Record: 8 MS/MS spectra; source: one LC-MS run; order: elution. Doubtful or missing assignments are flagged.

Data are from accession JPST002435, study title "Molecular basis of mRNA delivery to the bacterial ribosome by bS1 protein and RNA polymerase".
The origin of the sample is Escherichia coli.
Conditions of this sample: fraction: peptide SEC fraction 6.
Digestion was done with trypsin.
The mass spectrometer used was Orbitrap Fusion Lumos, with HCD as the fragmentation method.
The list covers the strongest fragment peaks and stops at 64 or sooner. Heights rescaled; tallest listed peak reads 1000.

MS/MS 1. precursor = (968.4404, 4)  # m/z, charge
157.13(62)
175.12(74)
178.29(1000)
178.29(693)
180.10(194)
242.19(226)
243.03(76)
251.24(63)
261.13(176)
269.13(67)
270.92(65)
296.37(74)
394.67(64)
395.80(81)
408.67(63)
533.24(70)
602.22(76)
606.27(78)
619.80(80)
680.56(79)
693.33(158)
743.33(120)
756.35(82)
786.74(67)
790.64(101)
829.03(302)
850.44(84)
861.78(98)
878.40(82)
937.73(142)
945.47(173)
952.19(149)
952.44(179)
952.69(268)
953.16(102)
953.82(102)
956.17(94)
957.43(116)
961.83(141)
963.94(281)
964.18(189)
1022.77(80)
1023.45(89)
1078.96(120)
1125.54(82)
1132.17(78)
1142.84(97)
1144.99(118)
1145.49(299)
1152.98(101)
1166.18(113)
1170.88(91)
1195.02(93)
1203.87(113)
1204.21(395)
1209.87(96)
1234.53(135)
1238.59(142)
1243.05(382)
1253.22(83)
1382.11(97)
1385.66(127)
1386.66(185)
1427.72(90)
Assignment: LM(ox)LANGQHEVEFPVDQC(cam)MNFHADNLSLHENGMR as its M+1 isotope [0.90]
Calculated mass: 3868.7178 Da
Matched peaks:
157.13(62) "?"
175.12(74) "y(1)"
178.29(1000) "?"
178.29(693) "?"
180.10(194) "?"
242.19(226) "?"
243.03(76) "?"
251.24(63) "?"
261.13(176) "b(2)"
269.13(67) "?"
270.92(65) "?"
296.37(74) "?"
394.67(64) "?"
395.80(81) "?"
408.67(63) "?"
533.24(70) "?"
602.22(76) "?"
606.27(78) "y(5)"
619.80(80) "b(11)(2+)"
680.56(79) "?"
693.33(158) "b(12)(2+)"
743.33(120) "y(6)"
756.35(82) "?"
786.74(67) "?"
790.64(101) "?"
829.03(302) "y(21)(3+)"
850.44(84) "?"
861.78(98) "?"
878.40(82) "?"
937.73(142) "?"
945.47(173) "?"
952.19(149) "prec-CH4SO(4+)"
952.44(179) "prec-CH4SO(4+) 13C"
952.69(268) "prec-CH4SO(4+) 13C2"
953.16(102) "?"
953.82(102) "?"
956.17(94) "?"
957.43(116) "?"
961.83(141) "?"
963.94(281) "prec-NH3(4+)"
964.18(189) "prec-NH3(4+) 13C"
1022.77(80) "?"
1023.45(89) "y(17)(2+)"
1078.96(120) "y(18)-NH3(2+)"
1125.54(82) "?"
1132.17(78) "?"
1142.84(97) "?"
1144.99(118) "y(19)(2+)"
1145.49(299) "y(19)(2+) 13C"
1152.98(101) "?"
1166.18(113) "y(30)(3+)"
1170.88(91) "?"
1195.02(93) "?"
1203.87(113) "y(31)(3+)"
1204.21(395) "y(31)(3+) 13C"
1209.87(96) "?"
1234.53(135) "y(21)-NH3(2+)"
1238.59(142) "b(11)"
1243.05(382) "y(21)(2+)"
1253.22(83) "?"
1382.11(97) "?"
1385.66(127) "b(12)"
1386.66(185) "b(12) 13C"
1427.72(90) "?"

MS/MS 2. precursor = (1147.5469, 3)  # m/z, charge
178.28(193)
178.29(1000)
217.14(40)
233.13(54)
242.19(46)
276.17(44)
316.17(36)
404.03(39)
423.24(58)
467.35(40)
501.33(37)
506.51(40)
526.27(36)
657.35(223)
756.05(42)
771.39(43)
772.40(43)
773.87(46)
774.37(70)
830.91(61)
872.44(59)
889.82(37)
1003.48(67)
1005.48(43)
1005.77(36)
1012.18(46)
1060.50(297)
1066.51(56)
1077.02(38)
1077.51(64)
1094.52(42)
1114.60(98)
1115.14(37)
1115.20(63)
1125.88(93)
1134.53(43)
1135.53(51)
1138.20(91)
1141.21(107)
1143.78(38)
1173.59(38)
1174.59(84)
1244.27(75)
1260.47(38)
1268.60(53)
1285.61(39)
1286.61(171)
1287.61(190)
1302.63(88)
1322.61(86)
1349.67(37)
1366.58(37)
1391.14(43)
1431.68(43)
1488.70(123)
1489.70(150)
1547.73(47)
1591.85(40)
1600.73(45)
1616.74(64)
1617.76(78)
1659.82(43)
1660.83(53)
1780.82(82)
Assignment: MLAM(ox)VLHGMQGTPYIYQGEEIGMTNPHFTR as its M+2 isotope [0.65] or MLAMVLHGM(ox)QGTPYIYQGEEIGMTNPHFTR as its M+2 isotope [0.30]
Localization is not certain.
Matched peaks (best match):
178.28(193) "?"
178.29(1000) "?"
217.14(40) "a(2)"
233.13(54) "?"
242.19(46) "?"
276.17(44) "y(2)"
316.17(36) "b(3)"
404.03(39) "?"
423.24(58) "y(3)"
467.35(40) "?"
501.33(37) "?"
506.51(40) "?"
526.27(36) "?"
657.35(223) "y(5)"
756.05(42) "?"
771.39(43) "y(6)"
772.40(43) "y(6) 13C"
773.87(46) "b(14)(2+)"
774.37(70) "b(14)(2+) 13C"
830.91(61) "?"
872.44(59) "y(7)"
889.82(37) "?"
1003.48(67) "y(8)"
1005.48(43) "?"
1005.77(36) "?"
1012.18(46) "?"
1060.50(297) "y(9)"
1066.51(56) "?"
1077.02(38) "y(18)(2+)"
1077.51(64) "y(18)(2+) 13C"
1094.52(42) "?"
1114.60(98) "?"
1115.14(37) "?"
1115.20(63) "?"
1125.88(93) "?"
1134.53(43) "?"
1135.53(51) "?"
1138.20(91) "?"
1141.21(107) "prec-NH3(3+)"
1143.78(38) "?"
1173.59(38) "y(10)"
1174.59(84) "y(10) 13C"
1244.27(75) "?"
1260.47(38) "?"
1268.60(53) "b(12)-H2O"
1285.61(39) "y(22)(2+)"
1286.61(171) "b(12)"
1287.61(190) "b(12) 13C"
1302.63(88) "y(11)"
1322.61(86) "?"
1349.67(37) "?"
1366.58(37) "?"
1391.14(43) "?"
1431.68(43) "y(12)"
1488.70(123) "y(13)"
1489.70(150) "y(13) 13C"
1547.73(47) "?"
1591.85(40) "?"
1600.73(45) "?"
1616.74(64) "y(14)"
1617.76(78) "y(14) 13C"
1659.82(43) "b(15)"
1660.83(53) "b(15) 13C"
1780.82(82) "?"

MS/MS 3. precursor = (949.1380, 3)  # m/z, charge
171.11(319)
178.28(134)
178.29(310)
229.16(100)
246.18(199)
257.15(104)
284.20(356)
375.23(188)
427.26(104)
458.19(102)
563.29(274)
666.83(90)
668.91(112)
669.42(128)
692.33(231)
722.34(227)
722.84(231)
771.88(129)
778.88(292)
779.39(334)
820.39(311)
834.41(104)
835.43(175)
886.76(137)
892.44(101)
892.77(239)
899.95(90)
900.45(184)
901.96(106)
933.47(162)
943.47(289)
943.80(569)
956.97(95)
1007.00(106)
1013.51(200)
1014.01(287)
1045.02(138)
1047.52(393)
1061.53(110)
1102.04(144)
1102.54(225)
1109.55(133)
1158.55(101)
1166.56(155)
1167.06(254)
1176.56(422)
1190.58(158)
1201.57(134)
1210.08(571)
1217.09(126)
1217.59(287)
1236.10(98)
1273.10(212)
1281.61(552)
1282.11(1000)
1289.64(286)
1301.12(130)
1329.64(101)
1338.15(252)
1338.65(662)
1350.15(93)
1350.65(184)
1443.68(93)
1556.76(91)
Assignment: AVIE(me)SENSAERDQLLENLQEGMEVK [0.90]
Calculated mass: 2844.3811 Da
Matched peaks:
171.11(319) "b(2)"
178.28(134) "?"
178.29(310) "?"
229.16(100) "y(2)-NH3"
246.18(199) "y(2)"
257.15(104) "IE(me) internal"
284.20(356) "b(3)"
375.23(188) "y(3)"
427.26(104) "b(4)"
458.19(102) "?"
563.29(274) "y(5)"
666.83(90) "?"
668.91(112) "?"
669.42(128) "?"
692.33(231) "y(6)"
722.34(227) "b(13)(2+)"
722.84(231) "b(13)(2+) 13C"
771.88(129) "?"
778.88(292) "b(14)(2+)"
779.39(334) "b(14)(2+) 13C"
820.39(311) "y(7)"
834.41(104) "?"
835.43(175) "b(15)(2+)"
886.76(137) "?"
892.44(101) "y(23)(3+)"
892.77(239) "y(23)(3+) 13C"
899.95(90) "b(16)(2+)"
900.45(184) "b(16)(2+) 13C"
901.96(106) "?"
933.47(162) "y(8)"
943.47(289) "prec-NH3(3+)"
943.80(569) "prec-NH3(3+) 13C"
956.97(95) "b(17)(2+)"
1007.00(106) "?"
1013.51(200) "b(18)(2+)"
1014.01(287) "b(18)(2+) 13C"
1045.02(138) "y(18)(2+)"
1047.52(393) "y(9)"
1061.53(110) "?"
1102.04(144) "y(19)(2+)"
1102.54(225) "y(19)(2+) 13C"
1109.55(133) "?"
1158.55(101) "y(10)-H2O"
1166.56(155) "y(20)(2+)"
1167.06(254) "y(20)(2+) 13C"
1176.56(422) "y(10)"
1190.58(158) "?"
1201.57(134) "y(21)-NH3(2+)"
1210.08(571) "y(21)(2+)"
1217.09(126) "?"
1217.59(287) "?"
1236.10(98) "b(22)(2+)"
1273.10(212) "y(22)-NH3(2+)"
1281.61(552) "y(22)(2+)"
1282.11(1000) "y(22)(2+) 13C"
1289.64(286) "y(11)"
1301.12(130) "?"
1329.64(101) "y(23)-NH3(2+)"
1338.15(252) "y(23)(2+)"
1338.65(662) "y(23)(2+) 13C"
1350.15(93) "b(24)(2+)"
1350.65(184) "b(24)(2+) 13C"
1443.68(93) "b(13)"
1556.76(91) "b(14)"

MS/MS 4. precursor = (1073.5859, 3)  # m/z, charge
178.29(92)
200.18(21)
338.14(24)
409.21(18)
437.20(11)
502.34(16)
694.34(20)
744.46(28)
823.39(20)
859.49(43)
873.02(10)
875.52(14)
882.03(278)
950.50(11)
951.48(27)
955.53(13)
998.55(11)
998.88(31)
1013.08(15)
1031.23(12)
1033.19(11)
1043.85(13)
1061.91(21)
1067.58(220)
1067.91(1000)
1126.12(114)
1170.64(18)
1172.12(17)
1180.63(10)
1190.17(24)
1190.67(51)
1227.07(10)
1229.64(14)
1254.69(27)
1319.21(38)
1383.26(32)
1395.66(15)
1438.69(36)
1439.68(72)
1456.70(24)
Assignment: QPEVKEEKPEFDPILLRPVDDLE(me)LTVR [0.20] or QPEVKEEKPEFDPILLRPVDDLELTVR(me) [0.15] or another sequence or form [0.65]
Localization is not certain.
Matched peaks (best match):
178.29(92) "?"
200.18(21) "?"
338.14(24) "b(3)-NH3"
409.21(18) "?"
437.20(11) "b(4)-NH3"
502.34(16) "?"
694.34(20) "b(6)-NH3"
744.46(28) "y(6)"
823.39(20) "b(7)-NH3"
859.49(43) "y(7)"
873.02(10) "y(15)-H2O(2+)"
875.52(14) "?"
882.03(278) "y(15)(2+)"
950.50(11) "b(8)-H2O"
951.48(27) "b(8)-NH3"
955.53(13) "y(24)(3+)"
998.55(11) "y(25)(3+)"
998.88(31) "y(25)(3+) 13C"
1013.08(15) "y(17)(2+)"
1031.23(12) "?"
1033.19(11) "?"
1043.85(13) "?"
1061.91(21) "?"
1067.58(220) "prec-H2O(3+)"
1067.91(1000) "prec-NH3(3+)"
1126.12(114) "y(19)(2+)"
1170.64(18) "y(10)"
1172.12(17) "b(20)-NH3(2+)"
1180.63(10) "b(20)(2+)"
1190.17(24) "y(20)(2+)"
1190.67(51) "y(20)(2+) 13C"
1227.07(10) "?"
1229.64(14) "b(21)-NH3(2+)"
1254.69(27) "y(21)(2+)"
1319.21(38) "y(22)(2+)"
1383.26(32) "y(23)(2+)"
1395.66(15) "?"
1438.69(36) "b(12)-H2O"
1439.68(72) "b(12)-NH3"
1456.70(24) "b(12)"

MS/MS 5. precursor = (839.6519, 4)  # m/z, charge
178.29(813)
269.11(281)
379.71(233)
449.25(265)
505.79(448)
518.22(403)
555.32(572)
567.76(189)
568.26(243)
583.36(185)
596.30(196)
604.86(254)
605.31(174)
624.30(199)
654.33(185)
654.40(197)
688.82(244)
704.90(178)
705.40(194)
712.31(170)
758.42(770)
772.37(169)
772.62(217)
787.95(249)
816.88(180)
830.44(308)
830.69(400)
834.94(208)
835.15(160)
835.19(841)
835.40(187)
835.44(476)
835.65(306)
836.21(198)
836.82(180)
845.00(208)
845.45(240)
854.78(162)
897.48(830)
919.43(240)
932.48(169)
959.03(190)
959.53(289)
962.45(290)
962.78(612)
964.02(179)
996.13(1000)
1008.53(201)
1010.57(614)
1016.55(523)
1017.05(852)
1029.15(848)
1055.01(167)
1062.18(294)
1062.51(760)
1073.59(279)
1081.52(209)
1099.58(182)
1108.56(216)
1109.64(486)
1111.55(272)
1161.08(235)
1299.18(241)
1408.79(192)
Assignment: no peptide assigned

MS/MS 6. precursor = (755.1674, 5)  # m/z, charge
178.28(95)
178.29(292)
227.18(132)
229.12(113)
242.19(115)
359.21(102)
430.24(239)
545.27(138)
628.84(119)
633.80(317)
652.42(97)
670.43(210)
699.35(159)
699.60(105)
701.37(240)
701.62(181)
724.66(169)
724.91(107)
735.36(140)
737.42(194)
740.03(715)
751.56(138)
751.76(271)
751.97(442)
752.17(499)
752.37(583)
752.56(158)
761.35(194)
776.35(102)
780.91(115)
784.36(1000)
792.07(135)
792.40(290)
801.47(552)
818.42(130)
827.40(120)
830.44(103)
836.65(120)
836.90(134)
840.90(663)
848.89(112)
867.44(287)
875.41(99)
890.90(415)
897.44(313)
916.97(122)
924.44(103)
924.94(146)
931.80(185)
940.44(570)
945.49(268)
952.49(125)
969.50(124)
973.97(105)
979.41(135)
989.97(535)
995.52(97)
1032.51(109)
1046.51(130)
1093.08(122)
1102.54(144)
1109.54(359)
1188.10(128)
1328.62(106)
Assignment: QRLEHLC(cam)EAEWDLLVVDEAHHLVW(diox)SEDAPSR [0.40] or another sequence or form [0.60]
Matched peaks:
178.28(95) "?"
178.29(292) "?"
227.18(132) "?"
229.12(113) "?"
242.19(115) "?"
359.21(102) "y(3)"
430.24(239) "y(4)"
545.27(138) "y(5)"
628.84(119) "?"
633.80(317) "b(10)(2+)"
652.42(97) "?"
670.43(210) "?"
699.35(159) "?"
699.60(105) "?"
701.37(240) "?"
701.62(181) "?"
724.66(169) "?"
724.91(107) "?"
735.36(140) "?"
737.42(194) "?"
740.03(715) "?"
751.56(138) "prec-H2O(5+)"
751.76(271) "prec-NH3(5+)"
751.97(442) "prec-NH3(5+) 13C"
752.17(499) "prec-NH3(5+) 13C2"
752.37(583) "prec-NH3(5+) 13C3"
752.56(158) "?"
761.35(194) "y(7)"
776.35(102) "?"
780.91(115) "?"
784.36(1000) "b(12)(2+)"
792.07(135) "?"
792.40(290) "?"
801.47(552) "?"
818.42(130) "?"
827.40(120) "?"
830.44(103) "?"
836.65(120) "?"
836.90(134) "?"
840.90(663) "b(13)(2+)"
848.89(112) "?"
867.44(287) "?"
875.41(99) "?"
890.90(415) "y(15)(2+)"
897.44(313) "b(14)(2+)"
916.97(122) "?"
924.44(103) "?"
924.94(146) "?"
931.80(185) "b(23)(3+)"
940.44(570) "y(16)(2+)"
945.49(268) "?"
952.49(125) "?"
969.50(124) "?"
973.97(105) "?"
979.41(135) "y(8)"
989.97(535) "y(17)(2+)"
995.52(97) "?"
1032.51(109) "?"
1046.51(130) "y(18)(2+)"
1093.08(122) "?"
1102.54(144) "?"
1109.54(359) "b(18)-H2O(2+)"
1188.10(128) "?"
1328.62(106) "y(11)"

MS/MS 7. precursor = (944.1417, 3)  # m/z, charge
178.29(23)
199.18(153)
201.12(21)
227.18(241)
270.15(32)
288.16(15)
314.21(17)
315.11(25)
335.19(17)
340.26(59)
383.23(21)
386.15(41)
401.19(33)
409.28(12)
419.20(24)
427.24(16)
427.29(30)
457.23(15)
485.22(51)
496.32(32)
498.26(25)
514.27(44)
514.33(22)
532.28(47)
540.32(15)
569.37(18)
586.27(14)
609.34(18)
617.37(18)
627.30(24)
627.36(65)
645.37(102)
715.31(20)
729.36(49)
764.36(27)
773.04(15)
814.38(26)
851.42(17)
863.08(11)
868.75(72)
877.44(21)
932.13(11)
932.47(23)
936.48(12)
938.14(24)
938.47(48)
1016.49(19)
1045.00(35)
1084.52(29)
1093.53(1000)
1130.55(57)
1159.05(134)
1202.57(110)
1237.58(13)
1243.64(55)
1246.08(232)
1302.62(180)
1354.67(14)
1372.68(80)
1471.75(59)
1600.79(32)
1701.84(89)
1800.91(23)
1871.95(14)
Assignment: ILLSSMPGC(cam)AVTEVEID(-h2o)GVLHEYSTK [0.85] or another sequence or form [0.15]
Calculated mass: 2829.3929 Da
Matched peaks:
178.29(23) "?"
199.18(153) "a(2)"
201.12(21) "LS internal"
227.18(241) "b(2)"
270.15(32) "LSS-H2O internal"
288.16(15) "LSS internal"
314.21(17) "LLS internal"
315.11(25) "PGC(cam) internal"
335.19(17) "y(3)"
340.26(59) "b(3)"
383.23(21) "?"
386.15(41) "PGC(cam)A internal"
401.19(33) "?"
409.28(12) "b(4)-H2O"
419.20(24) "LSSM internal"
427.24(16) "?"
427.29(30) "b(4)"
457.23(15) "?"
485.22(51) "PGC(cam)AV internal"
496.32(32) "b(5)-H2O"
498.26(25) "y(4)"
514.27(44) "?"
514.33(22) "b(5)"
532.28(47) "?"
540.32(15) "?"
569.37(18) "?"
586.27(14) "PGC(cam)AVT internal"
609.34(18) "?"
617.37(18) "a(6)"
627.30(24) "y(5)"
627.36(65) "b(6)-H2O"
645.37(102) "b(6)"
715.31(20) "?"
729.36(49) "?"
764.36(27) "y(6)"
773.04(15) "?"
814.38(26) "?"
851.42(17) "y(15)(2+)"
863.08(11) "?"
868.75(72) "y(24)(3+)"
877.44(21) "y(7)"
932.13(11) "?"
932.47(23) "?"
936.48(12) "y(17)(2+)"
938.14(24) "prec-H2O(3+)"
938.47(48) "prec-NH3(3+)"
1016.49(19) "y(18)(2+)"
1045.00(35) "y(19)(2+)"
1084.52(29) "y(20)-H2O(2+)"
1093.53(1000) "y(20)(2+)"
1130.55(57) "y(10)"
1159.05(134) "y(21)(2+)"
1202.57(110) "y(22)(2+)"
1237.58(13) "y(23)-NH3(2+)"
1243.64(55) "y(11)"
1246.08(232) "y(23)(2+)"
1302.62(180) "y(24)(2+)"
1354.67(14) "y(12)-H2O"
1372.68(80) "y(12)"
1471.75(59) "y(13)"
1600.79(32) "y(14)"
1701.84(89) "y(15)"
1800.91(23) "y(16)"
1871.95(14) "y(17)"

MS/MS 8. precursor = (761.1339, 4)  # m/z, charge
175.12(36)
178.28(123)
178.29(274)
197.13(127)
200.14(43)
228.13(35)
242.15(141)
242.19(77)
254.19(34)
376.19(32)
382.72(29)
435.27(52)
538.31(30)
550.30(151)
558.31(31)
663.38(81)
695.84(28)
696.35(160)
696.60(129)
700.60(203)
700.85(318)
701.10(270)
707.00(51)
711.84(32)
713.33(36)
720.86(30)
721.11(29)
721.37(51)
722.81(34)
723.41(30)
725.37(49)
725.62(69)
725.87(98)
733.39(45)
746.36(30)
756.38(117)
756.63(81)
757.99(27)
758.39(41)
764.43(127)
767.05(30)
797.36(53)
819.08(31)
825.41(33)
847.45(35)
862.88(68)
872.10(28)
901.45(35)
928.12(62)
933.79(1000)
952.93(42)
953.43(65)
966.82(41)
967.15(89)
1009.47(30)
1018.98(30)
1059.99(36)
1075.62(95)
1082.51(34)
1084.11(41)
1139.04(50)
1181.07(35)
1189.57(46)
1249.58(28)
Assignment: AAVPAVQTEHC(cam)FLTHGDMPTLTIDIFR as its M+1 isotope [0.90]
Calculated mass: 3039.4946 Da
Matched peaks:
175.12(36) "y(1)"
178.28(123) "?"
178.29(274) "?"
197.13(127) "VP internal"
200.14(43) "VQ-CO internal"
228.13(35) "VQ internal"
242.15(141) "b(3)"
242.19(77) "?"
254.19(34) "?"
376.19(32) "DIF internal"
382.72(29) "y(6)(2+)"
435.27(52) "y(3)"
538.31(30) "y(9)(2+)"
550.30(151) "y(4)"
558.31(31) "?"
663.38(81) "y(5)"
695.84(28) "?"
696.35(160) "?"
696.60(129) "?"
700.60(203) "y(24)(4+)"
700.85(318) "y(24)(4+) 13C"
701.10(270) "y(24)(4+) 13C2"
707.00(51) "?"
711.84(32) "?"
713.33(36) "?"
720.86(30) "?"
721.11(29) "?"
721.37(51) "?"
722.81(34) "?"
723.41(30) "?"
725.37(49) "y(25)(4+)"
725.62(69) "y(25)(4+) 13C"
725.87(98) "y(25)(4+) 13C2"
733.39(45) "?"
746.36(30) "?"
756.38(117) "prec-H2O(4+)"
756.63(81) "prec-NH3(4+)"
757.99(27) "?"
758.39(41) "y(13)(2+)"
764.43(127) "y(6)"
767.05(30) "?"
797.36(53) "?"
819.08(31) "?"
825.41(33) "?"
847.45(35) "?"
862.88(68) "?"
872.10(28) "?"
901.45(35) "y(23)(3+)"
928.12(62) "?"
933.79(1000) "y(24)(3+)"
952.93(42) "?"
953.43(65) "?"
966.82(41) "y(25)(3+)"
967.15(89) "y(25)(3+) 13C"
1009.47(30) "?"
1018.98(30) "?"
1059.99(36) "?"
1075.62(95) "y(9)"
1082.51(34) "b(20)(2+)"
1084.11(41) "?"
1139.04(50) "b(21)(2+)"
1181.07(35) "b(22)-NH3(2+)"
1189.57(46) "b(22)(2+)"
1249.58(28) "?"